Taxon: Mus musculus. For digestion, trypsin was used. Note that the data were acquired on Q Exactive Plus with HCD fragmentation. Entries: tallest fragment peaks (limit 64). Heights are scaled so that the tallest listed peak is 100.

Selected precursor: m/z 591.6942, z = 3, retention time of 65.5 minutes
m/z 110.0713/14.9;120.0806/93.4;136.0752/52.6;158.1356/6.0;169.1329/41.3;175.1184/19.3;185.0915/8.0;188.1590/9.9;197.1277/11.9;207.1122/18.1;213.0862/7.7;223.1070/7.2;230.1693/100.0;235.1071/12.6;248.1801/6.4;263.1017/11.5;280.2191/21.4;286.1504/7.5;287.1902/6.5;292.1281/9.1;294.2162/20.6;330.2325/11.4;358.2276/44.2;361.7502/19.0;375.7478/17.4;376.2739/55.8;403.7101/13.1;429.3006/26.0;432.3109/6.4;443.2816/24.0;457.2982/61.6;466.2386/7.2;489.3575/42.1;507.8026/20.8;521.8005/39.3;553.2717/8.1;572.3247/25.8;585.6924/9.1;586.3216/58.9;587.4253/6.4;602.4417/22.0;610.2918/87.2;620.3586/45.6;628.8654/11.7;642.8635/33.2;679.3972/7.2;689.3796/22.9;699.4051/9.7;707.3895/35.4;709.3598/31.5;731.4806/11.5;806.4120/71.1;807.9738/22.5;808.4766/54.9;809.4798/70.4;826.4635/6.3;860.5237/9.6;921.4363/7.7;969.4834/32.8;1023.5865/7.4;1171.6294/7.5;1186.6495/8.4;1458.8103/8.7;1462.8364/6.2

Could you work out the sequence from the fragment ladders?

Precursor: m/z 591.6942; charge: 3+; neutral mass: 1772.061 Da.

The y series goes from the C-terminus, and its starting value is water plus a proton (19.018):
y1 376.2739: +357.2561 = K(+229.16)
y2 489.3575: +113.0836 = L/I
y3 602.4417: +113.0842 = L/I
y4 731.4806: +129.0389 = E
y5 860.5237: +129.0431 = E
y6 1023.5865: +163.0628 = Y
y7 1186.6495: +163.0630 = Y
Gap between the last y ion and the whole peptide (MH+): 586.42 = K(+229.16) with the terminal +229.16

Series: b; read from: N-terminus; start: a proton (1.007):
b1 587.4253: +586.4180 = K(+229.16) with the terminal +229.16
b(n) 1171.6294: +584.2041 = a stretch of undetermined residues
How far from the last b ion to MH+ minus water? 583.43 = a stretch of undetermined residues

For the matched peptide, (+229.16)-K(+229.16)YYEELLK(+229.16), the calculated mass is 1772.069 Da. Note that the steps do not separate L from I.

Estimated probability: 99%
Peak assignments:
376.2739: y1
489.3575: y2
602.4417: y3
731.4806: y4
860.5237: y5
1023.5865: y6
1186.6495: y7
587.4253: b1
294.2162: b1++
375.7478: b2++
521.8005: b4++
1171.6294: b5
586.3216: b5++
642.8635: b6++
699.4051: b7++
585.6924: parent-H2O+++
136.0752: Imm-Y
230.1693: cleaved tag